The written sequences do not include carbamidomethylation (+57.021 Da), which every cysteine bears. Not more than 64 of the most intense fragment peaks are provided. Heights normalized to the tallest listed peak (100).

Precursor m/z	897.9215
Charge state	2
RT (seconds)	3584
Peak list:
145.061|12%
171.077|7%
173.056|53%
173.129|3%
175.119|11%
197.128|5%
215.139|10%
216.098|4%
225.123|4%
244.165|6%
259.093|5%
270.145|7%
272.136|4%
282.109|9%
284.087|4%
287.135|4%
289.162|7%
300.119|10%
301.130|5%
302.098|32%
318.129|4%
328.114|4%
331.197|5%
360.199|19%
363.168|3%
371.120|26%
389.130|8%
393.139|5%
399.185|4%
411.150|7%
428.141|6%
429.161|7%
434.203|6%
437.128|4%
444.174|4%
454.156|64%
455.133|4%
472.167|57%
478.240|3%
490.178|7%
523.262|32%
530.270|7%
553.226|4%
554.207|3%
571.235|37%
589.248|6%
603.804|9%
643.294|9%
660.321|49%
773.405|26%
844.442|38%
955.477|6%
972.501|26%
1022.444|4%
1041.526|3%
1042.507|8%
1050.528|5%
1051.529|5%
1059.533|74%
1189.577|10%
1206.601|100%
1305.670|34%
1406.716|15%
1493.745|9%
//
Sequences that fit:
1. (carb)-EESTVFSQAIHYANR (confidence 0.99)
Chemical formula: C77H115N23O27
Error: -2.7 ppm
Bonds covered: 14 of 14
Observed mass: 1793.828 Da
Peak annotations: y1 +R at 175.119; y2 +N at 289.162; y3 +A at 360.199; y4 +Y at 523.262; y5 +H at 660.321; y6 +I at 773.405; y7 +A at 844.442; y8 +Q at 972.501; y9 +S at 1059.533; y9^2 at 530.270; y10 +F at 1206.601; y10^2 at 603.804; y11 +V at 1305.670; y12 +T at 1406.716; y13 +S at 1493.745; b1 +(carb)-E at 173.056; b2 +E at 302.098; b3 +S at 389.130; b4 +T at 490.178; b5 +V at 589.248; b9 at 1022.444; y2-NH3 at 272.136; y5-NH3 at 643.294; y8-NH3 at 955.477; y8-NH3^2 at 478.240; y9-H2O at 1041.526; y9-NH3 at 1042.507; y10-NH3 at 1189.577; b2-H2O at 284.087; b3-H2O at 371.120; b4-H2O at 472.167; b5-H2O at 571.235; a1 at 145.061; SQ internal at 216.098; SQA internal at 287.135; EST-H2O internal at 300.119; HY internal at 301.130; EST internal at 318.129; FSQ internal at 363.168; FSQA internal at 434.203

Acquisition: Species of origin: Homo sapiens. Sample details: clinical group: histologically normal; time: adult; material: CD4+ T cells; extract: basic reversed-phase peptide fractionation; method: basic reversed-phase fractionation, LTQ Orbitrap Elite; fraction: 08. Digest: trypsin. Fragmented by HCD.